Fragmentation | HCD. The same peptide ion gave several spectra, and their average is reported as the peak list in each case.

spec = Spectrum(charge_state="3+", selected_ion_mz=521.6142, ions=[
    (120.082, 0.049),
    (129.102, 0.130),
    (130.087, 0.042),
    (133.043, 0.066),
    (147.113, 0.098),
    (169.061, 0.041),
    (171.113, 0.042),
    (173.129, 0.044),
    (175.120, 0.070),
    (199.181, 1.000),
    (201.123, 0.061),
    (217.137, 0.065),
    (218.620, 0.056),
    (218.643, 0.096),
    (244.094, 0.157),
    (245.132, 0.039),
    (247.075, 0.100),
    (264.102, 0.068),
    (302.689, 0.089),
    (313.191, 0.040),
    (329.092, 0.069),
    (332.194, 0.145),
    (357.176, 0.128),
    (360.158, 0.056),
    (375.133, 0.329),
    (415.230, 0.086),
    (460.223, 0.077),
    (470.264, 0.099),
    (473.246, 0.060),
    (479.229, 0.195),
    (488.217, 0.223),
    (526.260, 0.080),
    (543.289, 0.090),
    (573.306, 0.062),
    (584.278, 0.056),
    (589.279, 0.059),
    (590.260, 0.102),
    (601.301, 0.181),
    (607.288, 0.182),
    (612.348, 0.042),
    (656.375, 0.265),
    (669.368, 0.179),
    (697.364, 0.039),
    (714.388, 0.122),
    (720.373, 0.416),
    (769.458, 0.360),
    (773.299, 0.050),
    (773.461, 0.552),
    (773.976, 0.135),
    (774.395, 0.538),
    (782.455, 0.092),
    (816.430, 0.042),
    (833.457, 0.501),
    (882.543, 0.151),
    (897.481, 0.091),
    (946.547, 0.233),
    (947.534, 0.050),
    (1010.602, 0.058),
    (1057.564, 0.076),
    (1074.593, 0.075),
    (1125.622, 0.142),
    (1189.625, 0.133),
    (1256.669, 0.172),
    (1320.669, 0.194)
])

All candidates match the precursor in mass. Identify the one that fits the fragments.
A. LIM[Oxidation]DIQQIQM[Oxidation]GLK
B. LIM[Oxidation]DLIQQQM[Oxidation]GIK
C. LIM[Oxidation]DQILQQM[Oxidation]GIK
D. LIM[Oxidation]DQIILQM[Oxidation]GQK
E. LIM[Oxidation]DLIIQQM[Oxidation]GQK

Answer D: LIM[Oxidation]DQIILQM[Oxidation]GQK. Count of matched b and y ions: 4 for A, 4 for B, 6 for C, 9 for D and 6 for E.

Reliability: 99%
Peak annotations:
147.11  y1
332.19  y3
479.23  y4
607.29  y5
720.37  y6
833.46  y7
946.55  y8
1074.59  y9
1189.63  y10
129.10  y1-H2O
130.09  y1-NH3
415.23  y4-CH4SO
543.29  y5-CH4SO
590.26  y5-NH3
656.38  y6-CH4SO
769.46  y7-CH4SO
816.43  y7-NH3
882.54  y8-CH4SO
1010.60  y9-CH4SO
1057.56  y9-NH3
1125.62  y10-CH4SO
199.18  a2
357.18  DQI internal
470.26  DQII internal
947.53  y8 isotope